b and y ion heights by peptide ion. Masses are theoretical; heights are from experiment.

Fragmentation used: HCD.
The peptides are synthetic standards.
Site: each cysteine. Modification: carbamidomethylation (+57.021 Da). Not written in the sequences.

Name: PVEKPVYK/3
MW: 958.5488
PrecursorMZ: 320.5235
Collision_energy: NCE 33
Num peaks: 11
147.113 64 y1+
197.128 75 b2+
253.652 18 y4++
276.163 4 b5++
310.176 100 y2+
326.171 17 b3+
409.245 20 y3+
454.266 12 b4+
506.297 66 y4+
634.392 15 y5+
763.435 10 y6+

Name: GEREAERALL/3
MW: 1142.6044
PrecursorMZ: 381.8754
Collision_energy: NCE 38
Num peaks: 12
132.102 28 y1+
187.071 8 b2+
343.172 8 b3+
414.702 100 b7++
450.220 13 b8++
472.215 7 b4+
472.324 5 y4+
479.277 3 y8++
543.252 7 b5+
601.367 5 y5+
672.295 19 b6+
672.404 2 y6+

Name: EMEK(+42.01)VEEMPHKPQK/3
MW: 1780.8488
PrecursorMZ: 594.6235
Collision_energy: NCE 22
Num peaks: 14
147.113 3 y1+
261.090 5 b2+
367.719 7 y6++
372.224 1 y3+
390.133 1 b3+
433.239 12 y7++
497.761 13 y8++
562.282 88 y9++
611.816 100 y10++
696.869 34 y11++
734.431 5 y6+
761.390 50 y12++
826.910 3 y13++
917.392 1 b7+

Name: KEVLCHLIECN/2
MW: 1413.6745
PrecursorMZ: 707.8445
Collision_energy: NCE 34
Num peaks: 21
133.061 61 y1+
258.145 25 b2+
293.091 100 y2+
357.213 18 b3+
384.197 36 b6++
393.184 10 y6++
422.134 16 y3+
440.739 54 b7++
470.297 11 b4+
497.281 21 b8++
561.802 36 b9++
630.328 15 b5+
641.818 15 b10++
767.387 52 b6+
785.361 15 y6+
880.471 57 b7+
945.392 11 y7+
993.555 56 b8+
1058.476 10 y8+
1122.598 38 b9+
1286.587 8 y10+

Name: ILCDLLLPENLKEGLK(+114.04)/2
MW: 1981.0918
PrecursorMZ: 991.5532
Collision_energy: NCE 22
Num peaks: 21
261.156 10 y1+
374.240 2 y2+
387.206 2 b3+
431.261 3 y3+
502.233 8 b4+
560.304 3 y4+
615.317 17 b5+
688.399 4 y5+
728.401 34 b6+
801.483 1 y6+
841.485 39 b7+
878.469 7 y14++
915.526 3 y7+
935.011 5 y15++
1044.568 2 y8+
1141.621 100 y9+
1254.705 25 y10+
1367.789 10 y11+
1480.873 1 y12+
1551.845 2 b13+
1721.951 4 b15+

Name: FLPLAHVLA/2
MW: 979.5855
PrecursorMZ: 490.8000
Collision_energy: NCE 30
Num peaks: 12
203.139 16 y2+
261.160 32 b2+
302.207 21 y3+
360.724 100 y7++
417.266 2 y8++
439.266 12 y4+
510.303 12 y5+
623.388 7 y6+
679.393 1 b6+
720.440 81 y7+
778.461 2 b7+
833.524 1 y8+

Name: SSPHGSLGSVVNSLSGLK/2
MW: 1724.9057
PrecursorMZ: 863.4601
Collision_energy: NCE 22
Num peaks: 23
147.113 2 y1+
317.218 2 y3+
404.250 2 y4+
409.183 10 b4+
466.204 6 b5+
553.237 7 b6+
604.366 7 y6+
666.321 12 b7+
718.409 2 y7+
723.342 3 b8+
727.902 3 y15++
776.428 100 y16++
790.407 7 b17++
810.374 3 b9+
817.478 6 y8+
819.944 2 y17++
909.442 3 b10+
1003.578 6 y10+
1008.511 3 b11+
1060.600 17 y11+
1173.684 7 y12+
1260.716 5 y13+
1317.737 14 y14+

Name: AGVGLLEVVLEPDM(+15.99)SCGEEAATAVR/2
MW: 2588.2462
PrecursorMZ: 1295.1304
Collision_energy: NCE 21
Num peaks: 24
175.119 9 y1+
274.187 4 y2+
345.224 6 y3+
398.240 2 b5+
446.272 8 y4+
511.324 5 b6+
517.309 5 y5+
588.346 3 y6+
640.366 11 b7+
717.389 3 y7+
739.435 27 b8+
838.503 40 b9+
903.453 2 y9+
951.587 40 b10+
1080.630 95 b11+
1150.516 3 y11+
1181.567 2 y22++
1259.612 2 y24++
1292.710 1 b13+
1509.631 100 y14+
1638.673 27 y15+
1751.757 17 y16+
1850.826 8 y17+
1949.894 3 y18+

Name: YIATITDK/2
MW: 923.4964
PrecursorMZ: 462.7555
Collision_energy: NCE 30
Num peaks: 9
147.113 4 y1+
262.140 7 y2+
277.155 15 b2+
348.192 1 b3+
363.187 20 y3+
476.271 8 y4+
577.319 12 y5+
648.356 100 y6+
761.440 14 y7+

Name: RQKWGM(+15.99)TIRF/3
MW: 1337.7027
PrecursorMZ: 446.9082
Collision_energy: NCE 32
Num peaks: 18
166.086 16 y1+
207.135 1 b3++
285.167 24 b2+
300.174 47 b4++
322.187 19 y2+
328.685 21 b5++
413.262 100 b3+
435.271 56 y3+
452.727 3 b7++
509.269 3 b8++
527.779 3 y8++
536.319 89 y4+
587.319 6 b9++
599.341 11 b4+
656.363 9 b5+
683.354 16 y5+
740.376 47 y6+
926.455 7 y7+

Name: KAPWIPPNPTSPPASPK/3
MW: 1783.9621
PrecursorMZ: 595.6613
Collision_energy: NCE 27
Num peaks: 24
200.139 4 b2+
244.166 6 y2+
298.674 8 y6++
331.198 2 y3+
342.190 2 y7++
347.208 11 b6++
395.734 3 b7++
441.240 38 y9++
452.756 3 b8++
483.271 3 b4+
499.287 6 y5+
501.282 1 b9++
546.788 3 y11++
551.806 6 b10++
595.314 100 y12++
596.340 94 y6+
683.372 36 y7+
693.408 6 b6+
784.420 10 y8+
881.473 23 y9+
904.504 23 b8+
995.516 2 y10+
1092.568 3 y11+
1189.621 2 y12+

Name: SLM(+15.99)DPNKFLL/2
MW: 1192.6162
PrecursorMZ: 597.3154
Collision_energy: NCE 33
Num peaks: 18
132.102 33 y1+
201.123 23 b2+
245.186 26 y2+
348.159 7 b3+
366.226 2 y6++
401.692 4 b7++
463.186 15 b4+
475.226 3 b8++
497.257 1 y8++
520.349 6 y4+
634.392 2 y5+
674.281 8 b6+
731.445 30 y6+
802.376 37 b7+
846.472 7 y7+
949.445 100 b8+
993.507 14 y8+
1062.529 17 b9+